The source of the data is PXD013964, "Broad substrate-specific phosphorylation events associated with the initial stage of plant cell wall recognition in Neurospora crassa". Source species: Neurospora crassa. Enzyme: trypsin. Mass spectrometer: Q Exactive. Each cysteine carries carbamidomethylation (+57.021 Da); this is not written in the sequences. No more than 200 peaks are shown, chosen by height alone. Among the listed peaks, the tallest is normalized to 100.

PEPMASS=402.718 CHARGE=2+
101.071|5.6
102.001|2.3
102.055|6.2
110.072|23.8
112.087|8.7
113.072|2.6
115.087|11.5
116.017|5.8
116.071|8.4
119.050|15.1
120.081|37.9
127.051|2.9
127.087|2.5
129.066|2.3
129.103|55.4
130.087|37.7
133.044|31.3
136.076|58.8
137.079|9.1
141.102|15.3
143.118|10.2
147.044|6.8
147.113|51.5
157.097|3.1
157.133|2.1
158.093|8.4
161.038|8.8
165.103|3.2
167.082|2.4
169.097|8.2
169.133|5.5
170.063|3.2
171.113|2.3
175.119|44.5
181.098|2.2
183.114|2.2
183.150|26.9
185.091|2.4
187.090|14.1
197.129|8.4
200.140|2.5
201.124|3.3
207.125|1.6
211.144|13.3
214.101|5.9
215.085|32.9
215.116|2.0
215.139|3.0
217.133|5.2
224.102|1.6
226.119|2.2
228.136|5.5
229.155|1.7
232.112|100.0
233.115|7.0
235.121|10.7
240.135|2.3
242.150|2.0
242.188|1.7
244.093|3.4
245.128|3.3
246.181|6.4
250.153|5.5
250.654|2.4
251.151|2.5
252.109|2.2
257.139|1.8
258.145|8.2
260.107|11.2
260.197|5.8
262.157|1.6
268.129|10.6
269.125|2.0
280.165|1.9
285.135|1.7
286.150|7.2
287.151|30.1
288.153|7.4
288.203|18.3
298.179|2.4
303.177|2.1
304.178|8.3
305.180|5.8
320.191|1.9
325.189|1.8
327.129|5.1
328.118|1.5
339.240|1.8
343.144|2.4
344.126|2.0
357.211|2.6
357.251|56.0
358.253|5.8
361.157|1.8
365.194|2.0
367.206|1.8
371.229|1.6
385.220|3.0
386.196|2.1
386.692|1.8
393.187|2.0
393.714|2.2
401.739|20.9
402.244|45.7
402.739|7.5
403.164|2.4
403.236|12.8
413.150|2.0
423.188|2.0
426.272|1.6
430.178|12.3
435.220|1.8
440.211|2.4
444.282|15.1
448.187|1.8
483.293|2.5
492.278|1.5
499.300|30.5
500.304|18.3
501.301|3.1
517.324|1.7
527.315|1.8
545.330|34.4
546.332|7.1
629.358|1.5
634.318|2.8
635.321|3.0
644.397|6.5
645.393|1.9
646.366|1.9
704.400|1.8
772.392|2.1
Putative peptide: CVTSPIK (high)
PTMs: only the fixed ones | Formula: C34H61N9O11S | Calculated mass: 803.4211 Da | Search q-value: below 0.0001 | From protein: Mitochondrial import inner membrane translocase subunit tim8 (tim8, Q9Y8C0) | Location: 47-53 | Protein's organism: Neurospora crassa | Residues the ladder does not order: none
Fragment ions:
- 129.103: y1-H2O+
- 130.087: y1-NH3+
- 133.044: a1+
- 147.113: y1+
- 232.112: a2+
- 233.115: a2+ isotope
- 242.188: y2-H2O+
- 260.107: b2+
- 260.197: y2+
- 280.165: SPI-H2O internal
- 298.179: SPI internal
- 339.240: y3-H2O+
- 343.144: b3-H2O+
- 357.251: y3+
- 358.253: y3+ isotope
- 361.157: b3+
- 393.714: p-H2O++
- 426.272: y4-H2O+
- 430.178: b4-H2O+
- 444.282: y4+
- 448.187: b4+
- 527.315: y5-H2O+
- 545.330: y5+
- 546.332: y5+ isotope
- 644.397: y6+